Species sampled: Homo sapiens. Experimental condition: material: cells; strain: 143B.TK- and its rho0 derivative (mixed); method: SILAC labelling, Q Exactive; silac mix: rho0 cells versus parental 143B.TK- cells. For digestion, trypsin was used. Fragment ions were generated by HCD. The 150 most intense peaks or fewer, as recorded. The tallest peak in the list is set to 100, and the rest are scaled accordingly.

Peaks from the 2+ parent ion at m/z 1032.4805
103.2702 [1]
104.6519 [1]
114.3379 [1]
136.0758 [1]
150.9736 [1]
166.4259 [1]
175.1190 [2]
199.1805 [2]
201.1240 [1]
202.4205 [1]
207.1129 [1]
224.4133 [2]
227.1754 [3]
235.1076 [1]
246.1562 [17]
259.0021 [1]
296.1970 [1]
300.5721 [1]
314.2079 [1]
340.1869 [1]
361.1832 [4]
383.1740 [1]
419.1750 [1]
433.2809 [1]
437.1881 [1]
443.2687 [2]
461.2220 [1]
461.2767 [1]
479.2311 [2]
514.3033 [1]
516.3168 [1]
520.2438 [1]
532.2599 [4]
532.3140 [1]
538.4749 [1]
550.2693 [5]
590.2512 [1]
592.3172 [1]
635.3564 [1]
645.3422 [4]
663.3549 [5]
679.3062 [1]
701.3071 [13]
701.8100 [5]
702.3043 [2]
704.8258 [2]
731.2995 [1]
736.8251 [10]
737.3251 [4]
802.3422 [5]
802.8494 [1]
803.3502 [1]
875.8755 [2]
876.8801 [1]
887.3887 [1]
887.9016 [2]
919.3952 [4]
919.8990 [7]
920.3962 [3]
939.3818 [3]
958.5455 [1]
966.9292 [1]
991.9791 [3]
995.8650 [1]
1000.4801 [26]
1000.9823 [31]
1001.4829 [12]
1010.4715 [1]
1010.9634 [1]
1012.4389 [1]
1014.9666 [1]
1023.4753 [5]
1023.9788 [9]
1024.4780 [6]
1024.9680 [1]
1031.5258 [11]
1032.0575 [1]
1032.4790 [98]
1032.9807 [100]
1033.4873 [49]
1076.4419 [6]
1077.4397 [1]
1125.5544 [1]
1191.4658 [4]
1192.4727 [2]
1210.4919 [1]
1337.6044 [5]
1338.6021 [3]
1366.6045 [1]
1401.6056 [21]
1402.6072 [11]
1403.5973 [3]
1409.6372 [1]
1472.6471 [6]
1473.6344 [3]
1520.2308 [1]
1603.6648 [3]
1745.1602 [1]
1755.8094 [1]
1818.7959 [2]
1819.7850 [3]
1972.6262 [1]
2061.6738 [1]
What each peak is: 175.1190: y1, 199.1805: a2, 201.1240: int. LS, 207.1129: int. SF-CO, 227.1754: b2, 235.1076: int. SF, 246.1562: y2, 296.1970: b3-H2O, 314.2079: b3, 361.1832: y3, 433.2809: a4, 437.1881: int. SFMA, 443.2687: b4-H2O, 461.2767: b4, 479.2311: int. LSFM, 590.2512: y5, 592.3172: b5, 635.3564: a6, 645.3422: b6-H2O, 663.3549: b6, 701.3071: y12++, 701.8100: y12++ 13C, 704.8258: y13-CH4SO++, 736.8251: y13++, 737.3251: y13++ 13C, 802.3422: y14++, 802.8494: y14++ 13C, 803.3502: y14++ 13C2, 875.8755: y15++, 919.3952: y16++, 919.8990: y16++ 13C, 920.3962: y16++ 13C2, 939.3818: y8, 966.9292: y17-H2O++, 1000.4801: precursor-CH4SO++, 1000.9823: precursor-CH4SO++ 13C, 1001.4829: precursor-CH4SO++ 13C2, 1012.4389: y9-CH4SO, 1023.4753: precursor-H2O++, 1023.9788: precursor-NH3++, 1024.4780: precursor-NH3++ 13C, 1032.4790: precursor++, 1032.9807: precursor++ 13C, 1033.4873: precursor++ 13C2, 1076.4419: y9, 1077.4397: y9 13C, 1191.4658: y10, 1192.4727: y10 13C, 1337.6044: y12-CH4SO, 1338.6021: y12-CH4SO 13C, 1401.6056: y12, 1402.6072: y12 13C, 1472.6471: y13, 1603.6648: y14, 1818.7959: b16, 1819.7850: y16-H2O
Peptide matches: {"LLSFMAPIDHTTM(ox)NDDAR": "99%"}
Modified residues: oxidation on M13 | Intensity explained: 88% | Bonds covered: 12 of 17 | From protein: Protein AATF (AATF, Q9NY61) | Protein's organism: Homo sapiens | Order not fixed by the main ion series: P7-I8, T11-M13, N14-D15